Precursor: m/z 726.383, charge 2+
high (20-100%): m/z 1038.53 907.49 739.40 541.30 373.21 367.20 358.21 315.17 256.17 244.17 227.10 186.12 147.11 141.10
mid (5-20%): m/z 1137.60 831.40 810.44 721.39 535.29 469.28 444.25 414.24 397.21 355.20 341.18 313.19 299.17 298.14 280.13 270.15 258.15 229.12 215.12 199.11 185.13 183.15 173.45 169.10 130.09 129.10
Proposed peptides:
1) [Carbamidomethyl]-KEVMPAPTPAPEK | 75%
2) K[Carbamidomethyl]EVMPAPTPAPEK | 10%
The fragments leave the site open.
Protein's organism: Fusobacterium nucleatum | Measured neutral mass: 1450.751 Da
Peak identities for the leading candidate:
ion	m/z
y1-H2O	129.10
y1-NH3	130.09
int PA-CO	141.10
y1	147.11
int PA	169.10
b1	186.12
int PT	199.11
int PE	227.10
int EV	229.12
y2-H2O	258.15
int APT	270.15
b2-NH3	298.14
b2	315.17
y3-H2O	355.20
int PAPT	367.20
y3	373.21
b3-NH3	397.21
b3	414.24
y4	444.25
int PAPTPA	535.29
y5	541.30
y7-H2O	721.39
y7	739.40
y8	810.44
y9	907.49
y10	1038.53
y11	1137.60

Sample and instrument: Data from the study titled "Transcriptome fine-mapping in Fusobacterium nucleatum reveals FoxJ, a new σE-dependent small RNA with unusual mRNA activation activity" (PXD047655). The sample was sourced from Fusobacterium nucleatum subsp. nucleatum ATCC 23726. Experimental condition: strain: ATCC 23726; material: cells; genome: NZ_CP028109.1. Cleavage enzyme: trypsin. Precursors were fragmented using HCD; instrument: Orbitrap Fusion.